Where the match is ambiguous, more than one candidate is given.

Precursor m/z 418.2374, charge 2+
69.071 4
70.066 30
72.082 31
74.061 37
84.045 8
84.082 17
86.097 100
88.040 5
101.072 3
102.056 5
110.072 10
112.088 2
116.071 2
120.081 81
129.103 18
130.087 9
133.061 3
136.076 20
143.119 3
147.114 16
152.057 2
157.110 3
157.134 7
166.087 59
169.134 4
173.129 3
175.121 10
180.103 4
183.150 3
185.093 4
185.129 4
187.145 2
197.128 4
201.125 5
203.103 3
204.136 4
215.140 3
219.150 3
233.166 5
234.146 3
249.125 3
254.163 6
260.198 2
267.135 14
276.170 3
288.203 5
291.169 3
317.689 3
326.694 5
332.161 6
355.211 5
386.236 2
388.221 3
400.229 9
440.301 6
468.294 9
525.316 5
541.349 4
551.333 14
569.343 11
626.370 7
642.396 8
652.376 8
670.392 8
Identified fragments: Imm-P (70.066), Imm-T (74.061), Imm-L/I (86.097), Imm-R-NH3 (112.088), Imm-F (120.081), y(1) (166.087), int TT-H2O (185.093), int TL-CO (187.145), int TL-H2O (197.128), int TT (203.103), int TL (215.140), y(2)-H2O (249.125), b(2) (254.163), y(2) (267.135), b(5)-H2O^2 (276.170), b(6)-H2O^2 (326.694), b(3) (355.211), a(4) (440.301), b(4) (468.294), a(5) (541.349), b(5)-H2O (551.333), b(5) (569.343), a(6) (642.396), b(6)-H2O (652.376), b(6) (670.392)
Plausible peptides:
1. RPTLTTF	highly likely, 95%
Chemical formula: C38H62N10O11 | Calculated monoisotopic mass: 834.4600 Da | Explained intensity: 62% | Measured neutral mass: 834.460 Da

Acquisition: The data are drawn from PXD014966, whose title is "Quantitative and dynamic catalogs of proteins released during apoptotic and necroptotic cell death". Organism(s): Homo sapiens. Sample details: time: 1 h; method: label-free. The digestion used trypsin. Frag. method: HCD.